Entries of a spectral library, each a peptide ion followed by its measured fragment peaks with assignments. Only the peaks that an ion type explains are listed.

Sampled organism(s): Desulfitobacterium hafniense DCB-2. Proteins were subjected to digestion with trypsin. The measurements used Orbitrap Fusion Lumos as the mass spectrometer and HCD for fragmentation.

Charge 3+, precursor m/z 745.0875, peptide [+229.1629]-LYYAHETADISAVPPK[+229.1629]
110.072:527 imm(H), 136.077:43 imm(Y), 201.125:32 internal IS, 209.105:25 internal AH, 230.172:328 whole tag
237.170:43 y2^2+, 267.111:76 internal HE, 285.697:102 y3^2+, 288.121:37 internal TAD, 315.262:44 a1
343.257:139 b1, 376.279:843 y1, 439.246:343 b5^2+, 473.333:742 y2, 478.327:32 a2
503.768:382 b6^2+, 506.323:204 b2, 545.287:204 b7-H2O^2+, 552.376:60 y3-H2O, 554.292:202 b7^2+
570.387:999 y3, 580.806:84 b8-H2O^2+, 589.811:107 b8^2+, 638.319:155 b9-H2O^2+, 641.392:70 a3
647.325:759 b9^2+, 669.387:406 b3, 669.456:71 y4, 712.430:77 a4, 738.378:119 b11-H2O^2+
738.880:166 b11-H2O^2+ isotope, 740.424:942 b4, 747.385:25 b11^2+, 747.885:29 b11^2+ isotope, 827.526:36 y6
849.490:85 a5, 877.484:178 b5, 1006.528:77 b6, 1107.577:29 b7, 1293.641:65 b9
How sure: secure, 99%

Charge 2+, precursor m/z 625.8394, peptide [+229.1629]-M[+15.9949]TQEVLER
102.056:12 imm(E), 158.094:23 y1-NH3, 175.121:196 y1, 230.172:84 whole tag, 287.138:30 y2-NH3
304.165:17 y2, 359.160:17 internal TQE, 377.210:11 b1, 400.223:27 y3-NH3, 414.259:19 b2-CH4SO
417.250:18 y3, 516.319:71 y4, 542.319:49 b3-CH4SO, 593.841:999 parent-CH4SO^2+, 606.318:10 b3
645.362:16 y5, 671.363:201 b4-CH4SO, 735.361:41 b4, 755.411:11 y6-H2O, 756.396:17 y6-NH3
770.432:141 b5-CH4SO, 773.422:188 y6, 834.431:23 b5, 857.444:30 y7-NH3, 874.470:93 y7
883.517:67 b6-CH4SO, 1012.557:48 b7-CH4SO
How sure: secure, 99%

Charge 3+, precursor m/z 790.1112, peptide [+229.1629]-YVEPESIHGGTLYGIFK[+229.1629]
110.072:999 imm(H), 195.089:175 internal HG, 230.172:559 whole tag, 252.112:75 internal HGG, 353.160:97 internal HGGT
365.245:62 a1, 376.280:384 y1, 393.239:269 b1, 492.307:180 b2, 523.350:377 y2
592.816:84 b8^2+, 593.353:92 a3, 621.352:676 b3, 636.436:124 y3, 649.839:95 b10^2+
661.383:65 y10^2+, 691.358:201 b11-H2O^2+, 693.457:466 y4, 847.448:277 b5, 856.522:450 y5
906.485:167 a6, 916.472:212 b6-H2O, 934.481:831 b6, 969.605:155 y6, 1019.570:172 a7
1029.556:151 b7-H2O, 1047.566:364 b7, 1127.674:97 y8, 1184.700:160 y9
How sure: secure, 99%